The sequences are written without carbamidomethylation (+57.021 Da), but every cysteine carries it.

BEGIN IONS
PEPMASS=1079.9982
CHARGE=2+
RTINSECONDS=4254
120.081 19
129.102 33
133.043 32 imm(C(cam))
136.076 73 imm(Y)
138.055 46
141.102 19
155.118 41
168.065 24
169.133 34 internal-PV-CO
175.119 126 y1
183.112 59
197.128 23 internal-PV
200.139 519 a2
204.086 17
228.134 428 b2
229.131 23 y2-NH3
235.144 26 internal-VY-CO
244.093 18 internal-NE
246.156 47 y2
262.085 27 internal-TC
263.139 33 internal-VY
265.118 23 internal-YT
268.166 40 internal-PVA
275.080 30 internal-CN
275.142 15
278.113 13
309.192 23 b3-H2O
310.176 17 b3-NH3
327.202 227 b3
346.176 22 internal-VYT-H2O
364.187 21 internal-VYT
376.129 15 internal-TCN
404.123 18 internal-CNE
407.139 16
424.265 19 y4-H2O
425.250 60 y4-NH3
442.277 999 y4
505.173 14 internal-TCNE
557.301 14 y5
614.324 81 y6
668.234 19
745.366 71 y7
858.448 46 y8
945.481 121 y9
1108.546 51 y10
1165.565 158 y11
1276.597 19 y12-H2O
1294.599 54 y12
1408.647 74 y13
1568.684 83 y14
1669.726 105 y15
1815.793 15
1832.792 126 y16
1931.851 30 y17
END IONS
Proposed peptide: NIVYTCNEGYSLMGDPVAR (confident)
Modified residues: only the fixed ones
Elemental formula: C92H143N25O31S2
Bond coverage: 16 of 18
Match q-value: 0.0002
Precursor neutral mass: 2157.982 Da
Residues the ladder does not order: N1-I2, P16-V17

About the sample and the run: Proteins were cut into peptides with trypsin. What were the spectra measured on? Q Exactive.